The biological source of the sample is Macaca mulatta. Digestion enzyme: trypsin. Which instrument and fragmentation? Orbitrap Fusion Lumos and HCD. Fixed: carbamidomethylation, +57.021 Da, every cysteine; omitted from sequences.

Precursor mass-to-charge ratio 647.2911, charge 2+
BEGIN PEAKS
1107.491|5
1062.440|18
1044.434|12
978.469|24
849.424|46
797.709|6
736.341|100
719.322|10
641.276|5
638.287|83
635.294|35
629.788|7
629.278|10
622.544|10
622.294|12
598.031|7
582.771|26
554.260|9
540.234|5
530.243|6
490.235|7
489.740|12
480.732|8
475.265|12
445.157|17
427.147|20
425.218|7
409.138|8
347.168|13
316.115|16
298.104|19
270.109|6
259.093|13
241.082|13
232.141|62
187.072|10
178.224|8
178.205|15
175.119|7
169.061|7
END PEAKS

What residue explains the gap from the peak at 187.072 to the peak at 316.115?
Delta = 129.043; match: glutamate (E) (residue mass 129.043).

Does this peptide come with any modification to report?
No, there is none to report.

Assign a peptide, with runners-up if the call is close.
EGEEITCKDGR
Probability: 99%
Other possibilities: -

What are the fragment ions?
y6: 736.341
parent-H2O²⁺: 638.287
y2: 232.141
y7: 849.424
y5: 635.294
y10²⁺: 582.771
y8: 978.469
b4-H2O: 427.147
b3-H2O: 298.104
b9: 1062.440
b4: 445.157
b3: 316.115
int. EE-H2O: 241.082
int. EE: 259.093
y3: 347.168
y8²⁺: 489.740
b9-H2O: 1044.434
y4: 475.265
b2: 187.072
y6-NH3: 719.322
y9²⁺: 554.260
y8-H2O²⁺: 480.732
y1: 175.119
b2-H2O: 169.061
y7²⁺: 425.218
b6-H2O: 641.276
b5-H2O: 540.234

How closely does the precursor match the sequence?
The deviation from the calculated m/z of 647.2906 is +0.7 ppm.

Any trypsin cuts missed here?
Total missed: 1 (after K8).